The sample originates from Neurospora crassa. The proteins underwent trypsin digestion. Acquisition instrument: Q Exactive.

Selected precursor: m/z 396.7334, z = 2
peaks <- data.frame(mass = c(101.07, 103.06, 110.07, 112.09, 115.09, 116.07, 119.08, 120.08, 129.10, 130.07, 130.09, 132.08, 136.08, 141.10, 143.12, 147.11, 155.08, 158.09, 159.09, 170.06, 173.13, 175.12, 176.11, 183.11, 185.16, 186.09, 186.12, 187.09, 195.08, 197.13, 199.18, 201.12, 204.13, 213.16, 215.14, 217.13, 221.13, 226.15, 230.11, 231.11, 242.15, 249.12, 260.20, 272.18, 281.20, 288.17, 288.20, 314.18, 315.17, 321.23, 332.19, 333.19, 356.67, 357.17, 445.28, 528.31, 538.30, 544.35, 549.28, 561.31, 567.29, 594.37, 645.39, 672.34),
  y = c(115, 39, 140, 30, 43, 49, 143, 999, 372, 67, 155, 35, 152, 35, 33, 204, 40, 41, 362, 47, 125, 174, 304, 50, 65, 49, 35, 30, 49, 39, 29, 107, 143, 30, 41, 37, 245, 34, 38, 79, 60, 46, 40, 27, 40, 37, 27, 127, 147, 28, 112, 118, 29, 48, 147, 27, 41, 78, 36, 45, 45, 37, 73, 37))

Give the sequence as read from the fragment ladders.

The precursor appears at m/z 396.7334 with charge 2+; its neutral mass is 791.452 Da.

y series read C-terminus first; origin at water plus a proton (19.018):
y1 147.11: +128.09 = K
y2 204.13: +57.02 = G
y3 332.19: +128.06 = Q
y4 445.28: +113.09 = L/I
y5 544.35: +99.07 = V
y6 645.39: +101.04 = T
Remainder from the last y ion to MH+: 147.07 = F

FTVLQGK, calculated mass 791.454 Da, is the peptide that was matched. The mass differences alone cannot distinguish L from I.

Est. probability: 99%
Identified fragments: immonium Q (101.07), immonium F (120.08), y1-H2O (129.10), y1-NH3 (130.09), y1 (147.11), y2-H2O (186.12), y2 (204.13), a2 (221.13), b2-H2O (231.11), b2 (249.12), y3-H2O (314.18), y3-NH3 (315.17), y3 (332.19), y4 (445.28), y5 (544.35), y6 (645.39)